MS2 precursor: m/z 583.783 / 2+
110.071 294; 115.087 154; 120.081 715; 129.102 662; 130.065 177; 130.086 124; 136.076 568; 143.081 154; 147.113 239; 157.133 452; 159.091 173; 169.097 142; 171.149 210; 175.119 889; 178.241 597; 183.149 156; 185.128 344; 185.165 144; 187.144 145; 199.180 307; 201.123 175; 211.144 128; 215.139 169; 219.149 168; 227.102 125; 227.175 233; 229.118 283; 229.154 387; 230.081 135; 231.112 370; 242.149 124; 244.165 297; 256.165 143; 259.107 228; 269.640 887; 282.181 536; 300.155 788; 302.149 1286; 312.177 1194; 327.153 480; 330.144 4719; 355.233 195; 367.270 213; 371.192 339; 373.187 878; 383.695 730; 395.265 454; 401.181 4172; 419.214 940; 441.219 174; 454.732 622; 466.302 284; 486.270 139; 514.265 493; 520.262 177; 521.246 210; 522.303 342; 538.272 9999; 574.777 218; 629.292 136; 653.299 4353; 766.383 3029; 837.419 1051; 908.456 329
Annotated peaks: y1 = 175.119, y2 = 312.177, y3 = 441.219, y4 = 538.272, y5 = 653.299, y5(2+) = 327.153, y6 = 766.383, y6(2+) = 383.695, y7 = 837.419, y7(2+) = 419.214, y8 = 908.456, y8(2+) = 454.732, b2 = 259.107, b3 = 330.144, b4 = 401.181, b5 = 514.265, b6 = 629.292, y4-18 = 520.262, y4-17 = 521.246, a2 = 231.112, a3 = 302.149, a4 = 373.187, a5 = 486.270, parent-18(2+) = 574.777, int(AA-28) = 115.087, int(AA) = 143.081, int(AL-28) = 157.133, int(AL) = 185.128, int(LD-28) = 201.123, int(PE) = 227.102, int(LD) = 229.118, int(AAL) = 256.165, int(ALD) = 300.155, int(AALD) = 371.192, immonium H = 110.071, immonium F = 120.081
Leading candidate: (-17.03)-QFAALDPEHR (prob. 99%)
Modifications: cyclisation to pyroglutamate on the N-terminus
Elemental formula: C52H75N15O16
Calculated monoisotopic mass: 1165.5516 Da
Share of listed intensity explained: 83%
Bond coverage: 8 of 9
Source protein: PHD finger protein 24 (PHF24, Q9UPV7)
Residues: 251-260
Protein's organism: Homo sapiens
Measured neutral mass: 1165.551 Da
Residues the ladder does not order: Q1-F2

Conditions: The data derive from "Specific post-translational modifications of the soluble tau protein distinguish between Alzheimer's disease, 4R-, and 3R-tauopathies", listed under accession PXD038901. The analysed material came from Homo sapiens. The sample: material: post mortem brain cortex. Digested with trypsin. Instrument and fragmentation method: Orbitrap Fusion Lumos, HCD.